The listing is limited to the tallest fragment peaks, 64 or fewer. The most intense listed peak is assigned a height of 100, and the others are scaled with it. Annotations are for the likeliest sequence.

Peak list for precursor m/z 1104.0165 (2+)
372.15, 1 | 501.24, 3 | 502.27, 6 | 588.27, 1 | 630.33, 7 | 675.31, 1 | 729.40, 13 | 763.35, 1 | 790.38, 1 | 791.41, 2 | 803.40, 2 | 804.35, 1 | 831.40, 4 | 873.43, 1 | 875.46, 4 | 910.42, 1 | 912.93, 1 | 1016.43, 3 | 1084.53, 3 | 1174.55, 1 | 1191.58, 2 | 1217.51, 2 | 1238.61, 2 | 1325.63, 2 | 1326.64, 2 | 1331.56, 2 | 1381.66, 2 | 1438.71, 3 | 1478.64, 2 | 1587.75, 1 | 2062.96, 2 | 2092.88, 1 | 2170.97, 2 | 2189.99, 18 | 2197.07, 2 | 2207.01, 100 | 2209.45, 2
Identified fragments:
| m/z | ion |
|---|---|
| 501.24 | y3 +YYR |
| 588.27 | y4 +S |
| 675.31 | y5 +S |
| 804.35 | y6 +E |
| 1016.43 | y8 +PD |
| 1217.51 | y10 +NS |
| 1331.56 | y11 +N |
| 1478.64 | y12 +F |
| 2062.96 | y17 |
| 502.27 | b4 |
| 630.33 | b5 +Q |
| 729.40 | b6 +V |
| 1191.58 | b10 |
| 1174.55 | b10-NH3 |
| 2207.01 | parent |
Leading candidate: [+57.0215]-SPFLQVFNNSPDESSYYR [0.90]
Mods: carbamidomethylation on the N-terminus; Chemical formula: C99H139N25O33; Monoisotopic mass: 2205.9967 Da; Precursor error: +9.8 ppm; Matched intensity: 71%; Cleavages seen: 11 of 17; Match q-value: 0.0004; Residues whose order the peaks leave open: P2-L4, N9-S10, P11-D12, Y16-R18

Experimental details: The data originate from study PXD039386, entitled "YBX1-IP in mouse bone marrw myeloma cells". Sample species: Mus musculus. Conditions of this sample: material: bone marrow myeloma cells; treatment: immunoprecipitation with anti-YBX1 antibody; extract: YBX1 immunoprecipitate, in-gel trypsin digest. Proteins were proteolysed with trypsin. Fragmentation was carried out by CID, with Q Exactive HF as the instrument.